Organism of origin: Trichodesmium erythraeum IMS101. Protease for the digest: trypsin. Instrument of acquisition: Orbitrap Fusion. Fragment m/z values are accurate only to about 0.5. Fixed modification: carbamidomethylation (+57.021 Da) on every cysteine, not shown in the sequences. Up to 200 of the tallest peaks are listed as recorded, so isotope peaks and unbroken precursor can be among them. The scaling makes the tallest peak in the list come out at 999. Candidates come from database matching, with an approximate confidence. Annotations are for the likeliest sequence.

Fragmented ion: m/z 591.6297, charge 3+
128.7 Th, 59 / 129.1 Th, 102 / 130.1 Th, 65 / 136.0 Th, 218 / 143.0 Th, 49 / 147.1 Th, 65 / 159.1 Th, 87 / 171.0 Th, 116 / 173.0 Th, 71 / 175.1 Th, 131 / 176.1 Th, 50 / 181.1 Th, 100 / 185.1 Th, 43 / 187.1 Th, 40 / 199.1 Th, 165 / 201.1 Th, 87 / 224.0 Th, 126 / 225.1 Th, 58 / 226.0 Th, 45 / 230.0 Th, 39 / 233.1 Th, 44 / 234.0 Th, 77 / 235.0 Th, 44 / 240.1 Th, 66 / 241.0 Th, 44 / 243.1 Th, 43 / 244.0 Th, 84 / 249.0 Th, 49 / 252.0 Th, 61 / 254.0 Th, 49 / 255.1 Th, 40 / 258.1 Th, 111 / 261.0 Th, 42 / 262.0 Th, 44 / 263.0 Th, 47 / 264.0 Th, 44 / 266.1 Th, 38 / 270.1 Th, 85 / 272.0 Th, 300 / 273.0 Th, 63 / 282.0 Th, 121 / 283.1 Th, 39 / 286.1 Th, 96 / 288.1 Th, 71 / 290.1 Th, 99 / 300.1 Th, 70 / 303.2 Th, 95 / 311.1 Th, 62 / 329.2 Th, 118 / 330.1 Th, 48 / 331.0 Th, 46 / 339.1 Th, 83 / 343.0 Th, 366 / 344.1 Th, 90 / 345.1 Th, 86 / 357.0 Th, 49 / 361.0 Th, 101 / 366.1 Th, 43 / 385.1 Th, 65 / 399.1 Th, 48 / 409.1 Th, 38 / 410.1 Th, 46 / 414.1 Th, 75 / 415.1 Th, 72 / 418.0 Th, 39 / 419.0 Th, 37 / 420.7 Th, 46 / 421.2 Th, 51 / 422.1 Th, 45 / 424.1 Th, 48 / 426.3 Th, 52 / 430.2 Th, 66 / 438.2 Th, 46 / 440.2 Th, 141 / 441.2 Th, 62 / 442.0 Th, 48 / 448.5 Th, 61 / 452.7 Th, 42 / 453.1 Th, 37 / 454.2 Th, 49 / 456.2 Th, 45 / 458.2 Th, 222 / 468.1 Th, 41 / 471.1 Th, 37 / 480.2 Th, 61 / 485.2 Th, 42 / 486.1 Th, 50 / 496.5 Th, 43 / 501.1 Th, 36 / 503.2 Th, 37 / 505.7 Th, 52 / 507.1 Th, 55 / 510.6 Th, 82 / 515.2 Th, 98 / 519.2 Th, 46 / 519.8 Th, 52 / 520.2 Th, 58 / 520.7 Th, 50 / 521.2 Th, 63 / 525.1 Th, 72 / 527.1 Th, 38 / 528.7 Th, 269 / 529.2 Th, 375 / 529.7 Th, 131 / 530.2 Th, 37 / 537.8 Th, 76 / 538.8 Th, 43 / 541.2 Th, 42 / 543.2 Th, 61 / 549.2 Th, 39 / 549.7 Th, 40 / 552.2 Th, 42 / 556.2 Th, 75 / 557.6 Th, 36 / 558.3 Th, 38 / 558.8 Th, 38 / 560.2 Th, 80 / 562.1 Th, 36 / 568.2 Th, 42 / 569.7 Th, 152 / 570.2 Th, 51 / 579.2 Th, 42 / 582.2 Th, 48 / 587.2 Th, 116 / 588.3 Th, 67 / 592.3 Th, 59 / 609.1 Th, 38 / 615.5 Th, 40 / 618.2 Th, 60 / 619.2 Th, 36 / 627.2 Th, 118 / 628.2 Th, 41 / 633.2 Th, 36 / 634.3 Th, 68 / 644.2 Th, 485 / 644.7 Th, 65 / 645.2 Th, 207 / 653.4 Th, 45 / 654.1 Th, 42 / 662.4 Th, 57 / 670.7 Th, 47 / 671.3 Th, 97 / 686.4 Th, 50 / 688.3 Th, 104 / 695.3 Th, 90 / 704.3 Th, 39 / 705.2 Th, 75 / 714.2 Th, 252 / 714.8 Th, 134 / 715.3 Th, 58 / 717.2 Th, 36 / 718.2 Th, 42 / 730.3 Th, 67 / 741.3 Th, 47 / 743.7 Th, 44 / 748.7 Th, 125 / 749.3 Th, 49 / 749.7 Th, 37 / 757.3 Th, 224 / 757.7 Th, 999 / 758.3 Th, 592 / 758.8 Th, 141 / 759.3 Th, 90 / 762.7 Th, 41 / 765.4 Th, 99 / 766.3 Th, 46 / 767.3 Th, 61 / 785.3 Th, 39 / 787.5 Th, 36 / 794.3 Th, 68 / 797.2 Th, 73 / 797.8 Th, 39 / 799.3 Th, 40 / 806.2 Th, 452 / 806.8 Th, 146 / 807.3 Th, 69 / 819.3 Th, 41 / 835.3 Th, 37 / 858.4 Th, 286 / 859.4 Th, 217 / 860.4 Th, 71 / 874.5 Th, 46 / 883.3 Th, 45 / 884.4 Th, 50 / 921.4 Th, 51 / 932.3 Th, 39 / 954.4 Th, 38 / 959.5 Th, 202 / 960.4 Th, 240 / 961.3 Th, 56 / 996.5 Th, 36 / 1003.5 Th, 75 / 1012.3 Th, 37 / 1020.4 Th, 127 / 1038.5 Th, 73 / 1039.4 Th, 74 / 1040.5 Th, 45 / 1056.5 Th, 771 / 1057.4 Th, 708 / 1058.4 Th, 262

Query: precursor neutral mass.
The neutral mass is 1771.867 Da, from (m/z − 1.00728) × 3.

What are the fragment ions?
y(1) +R 175.1, y(2) +Q 303.2, y(3) +H 440.2, y(4) +F 587.2, y(5) +G 644.2, y(6) +I 757.3, y(7) +T 858.4, y(8) +T 959.5, y(9) +P 1056.5, y(9)++ 529.2, b(2) +EC 290.1, b(3) +A 361.0, b(6) +VTG 618.2, b(7) +V 717.2, b(9)++ +PT 458.2, y(2)-NH3 286.1, y(5)-NH3 627.2, b(2)-H2O 272.0, b(3)-H2O 343.0, y(5)-NH3 isotope 628.2

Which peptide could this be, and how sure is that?
ECAVTGVPTTIGFHQR (very strong, 99%)

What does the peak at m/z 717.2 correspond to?
The peak at m/z 717.2 is the ion b(7), which here means the first 7 residues (ECAVTGV), charge 1+.

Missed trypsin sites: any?
No.

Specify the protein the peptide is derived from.
Biotin carboxylase (Tery_3707, Q10YA8), residues 410 to 425.